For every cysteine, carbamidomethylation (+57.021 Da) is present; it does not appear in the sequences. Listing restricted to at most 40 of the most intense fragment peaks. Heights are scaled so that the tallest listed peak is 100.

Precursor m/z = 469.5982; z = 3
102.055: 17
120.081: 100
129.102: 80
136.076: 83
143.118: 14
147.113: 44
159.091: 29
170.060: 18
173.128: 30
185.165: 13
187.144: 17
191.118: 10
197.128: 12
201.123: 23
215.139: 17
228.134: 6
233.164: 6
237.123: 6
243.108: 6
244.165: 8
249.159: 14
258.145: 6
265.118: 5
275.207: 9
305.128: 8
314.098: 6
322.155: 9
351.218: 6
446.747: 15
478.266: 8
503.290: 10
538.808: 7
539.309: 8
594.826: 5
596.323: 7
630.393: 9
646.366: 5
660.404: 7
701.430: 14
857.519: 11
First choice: WYTVGVAGNAIKK
Confidence: 90%
Molecular formula: C66H103N17O17; Error: +0.7 ppm; Intensity explained: 44%; Bonds covered: 5 of 12; Organism: Bos taurus; Precursor neutral mass: 1405.773 Da; Order taken from the database: W1-V4, G5-V6, G8-I11
Ion assignments: 129.102 y1-H2O+, 136.076 Y immonium, 147.113 y1+, 159.091 W immonium, 228.134 internal GVA, 243.108 internal AGN, 258.145 internal TVG, 275.207 y2+, 322.155 a2+, 351.218 y7++, 630.393 y6+, 701.430 y7+, 857.519 y9+

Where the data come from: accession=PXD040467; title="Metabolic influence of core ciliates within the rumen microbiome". Organism(s): Bos taurus. Genome-centric metaproteomics of rumen fluid from lactating dairy cows and goats fed a control hay/concentrate diet or a diet supplemented with corn oil and wheat starch, which lowers methane emission. The study asks what metabolic niches rumen ciliate protozoa occupy relative to bacteria and how diet shifts them; an independent bull feeding dataset was used for validation. Sample details: material: rumen fluid; extract: SDS lysate, in-gel tryptic digest. Peptides were generated by digestion with trypsin. Mass spectrometer: Q Exactive HF.